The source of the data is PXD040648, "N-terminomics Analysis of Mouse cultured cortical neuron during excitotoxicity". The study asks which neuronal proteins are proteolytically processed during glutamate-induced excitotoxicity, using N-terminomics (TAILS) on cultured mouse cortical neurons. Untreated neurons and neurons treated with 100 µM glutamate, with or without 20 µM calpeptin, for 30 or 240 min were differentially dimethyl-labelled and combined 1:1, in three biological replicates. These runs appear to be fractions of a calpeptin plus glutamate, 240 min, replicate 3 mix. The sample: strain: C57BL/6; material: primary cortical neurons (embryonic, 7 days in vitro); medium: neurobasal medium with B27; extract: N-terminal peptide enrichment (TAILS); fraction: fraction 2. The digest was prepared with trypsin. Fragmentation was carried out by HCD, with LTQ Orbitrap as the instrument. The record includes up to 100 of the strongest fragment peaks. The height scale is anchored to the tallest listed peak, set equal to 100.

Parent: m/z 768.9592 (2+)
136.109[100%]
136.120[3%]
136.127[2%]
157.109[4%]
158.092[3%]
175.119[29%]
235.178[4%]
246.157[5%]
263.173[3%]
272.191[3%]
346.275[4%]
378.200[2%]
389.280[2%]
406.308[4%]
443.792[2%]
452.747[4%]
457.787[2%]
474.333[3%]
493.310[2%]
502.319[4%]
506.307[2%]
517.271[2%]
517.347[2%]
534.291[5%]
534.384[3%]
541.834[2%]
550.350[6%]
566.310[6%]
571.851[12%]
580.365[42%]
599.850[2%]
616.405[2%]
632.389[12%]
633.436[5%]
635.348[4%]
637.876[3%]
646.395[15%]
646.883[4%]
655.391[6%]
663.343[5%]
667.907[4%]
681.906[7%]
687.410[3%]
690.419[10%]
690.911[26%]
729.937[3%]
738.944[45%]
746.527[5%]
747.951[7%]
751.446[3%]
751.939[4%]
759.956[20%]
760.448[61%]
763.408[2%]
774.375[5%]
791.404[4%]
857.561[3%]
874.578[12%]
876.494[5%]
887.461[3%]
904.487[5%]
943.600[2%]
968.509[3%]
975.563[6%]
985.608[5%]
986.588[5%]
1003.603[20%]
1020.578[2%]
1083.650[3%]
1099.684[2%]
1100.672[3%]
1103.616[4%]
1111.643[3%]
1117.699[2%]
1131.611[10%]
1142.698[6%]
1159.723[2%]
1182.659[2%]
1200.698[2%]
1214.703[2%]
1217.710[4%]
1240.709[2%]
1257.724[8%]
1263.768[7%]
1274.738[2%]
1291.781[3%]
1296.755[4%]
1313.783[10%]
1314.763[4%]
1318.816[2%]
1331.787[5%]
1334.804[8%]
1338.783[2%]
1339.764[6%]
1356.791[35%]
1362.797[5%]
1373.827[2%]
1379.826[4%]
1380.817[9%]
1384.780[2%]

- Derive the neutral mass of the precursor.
  From (m/z − 1.00728) × 2 we get 1535.904 Da.

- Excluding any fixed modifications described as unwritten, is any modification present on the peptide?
  Yes, this peptide has a deuterated dimethyl label on the N-terminus and a deuterated dimethyl label on K10.

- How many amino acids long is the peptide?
  It has 12 residues.

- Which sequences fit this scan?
  [Dimethyl:2H(4)]-MVDREQLVQK[Dimethyl:2H(4)]AR
Confidence in the match: 0.90

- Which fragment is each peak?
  {"a1": 136.109, "parent-NH3++": 760.448, "y9++": 580.365, "y11-NH3": 1356.791, "y1": 175.119, "parent-H2O++": 759.956, "b10++": 646.395, "y7": 874.578, "y9-NH3++": 571.851, "b9": 1131.611, "a11": 1334.804, "y10-NH3": 1257.724, "b11++": 681.906, "a10": 1263.768, "y9-NH3": 1142.698, "b9++": 566.310, "y8-NH3": 986.588, "b7": 904.487, "b6-NH3": 774.375, "b11": 1362.797, "y8-H2O": 985.608, "y5": 633.436, "a7": 876.494, "b5": 663.343, "y6": 746.527, "y2": 246.157, "a9": 1103.616, "a5": 635.348, "y1-H2O": 157.109, "y8++": 502.319, "y3": 406.308, "a2": 235.178, "b7++": 452.747, "b6": 791.404, "b10": 1291.781, "y7-NH3": 857.561, "b7-NH3": 887.461, "y11++": 687.410, "b2": 263.173, "y1-NH3": 158.092, "y10++": 637.876, "y8-H2O++": 493.310, "y11": 1373.827, "y4-NH3": 517.347, "b3": 378.200, "y3-NH3": 389.280, "y5-NH3": 616.405, "y10": 1274.738, "y9": 1159.723, "a6": 763.408, "b4-NH3": 517.271}